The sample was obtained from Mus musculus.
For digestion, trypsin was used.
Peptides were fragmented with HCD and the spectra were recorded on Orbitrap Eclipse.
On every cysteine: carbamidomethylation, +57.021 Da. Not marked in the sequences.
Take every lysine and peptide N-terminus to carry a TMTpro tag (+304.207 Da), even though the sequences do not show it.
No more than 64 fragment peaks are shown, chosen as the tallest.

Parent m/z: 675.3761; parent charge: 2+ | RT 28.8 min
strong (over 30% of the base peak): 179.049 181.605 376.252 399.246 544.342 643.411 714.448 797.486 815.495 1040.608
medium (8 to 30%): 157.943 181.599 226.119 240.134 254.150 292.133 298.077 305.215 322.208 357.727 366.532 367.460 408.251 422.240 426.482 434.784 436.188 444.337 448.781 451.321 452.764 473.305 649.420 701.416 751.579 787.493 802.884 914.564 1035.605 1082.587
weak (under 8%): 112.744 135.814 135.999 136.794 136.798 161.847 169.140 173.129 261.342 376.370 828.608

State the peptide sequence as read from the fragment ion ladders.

The 2+ precursor at m/z 675.3761 corresponds to a neutral mass of 1348.738 Da.

y series from the C-terminal end, starting value H2O + H+ (19.018):
y1 179.049: +160.031 = C(+57.02)
y2 292.133: +113.084 = L/I
y4 436.188: +144.055 = a gap that fits G + S (order open)
How far from the last y ion to MH+? 913.56 = a stretch that the mass alone does not identify

Here is the b series, read from the N-terminus and starting from a proton (1.007):
b1 376.252: +375.245 = A with the terminal +304.21
b2 473.305: +97.053 = P
b3 544.342: +71.037 = A
b4 643.411: +99.069 = V
b5 714.448: +71.037 = A
b6 815.495: +101.047 = T
b7 914.564: +99.069 = V

Partial sequence: APAVATV{144.055}LC. Any L could be I.

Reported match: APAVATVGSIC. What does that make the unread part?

GS weighs 144.053, for the gap of 144.055.
Total: 1348.735 Da calculated, 1348.738 Da from the precursor.

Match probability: 0.99
Ion assignments: 544.342 = b3 | 376.252 = b1 | 179.049 = y1 | 797.486 = b6-H2O | 643.411 = b4 | 714.448 = b5 | 815.495 = b6 | 1040.608 = b9-H2O | 473.305 = b2 | 292.133 = y2 | 914.564 = b7 | 305.215 = intact tag | 436.188 = y4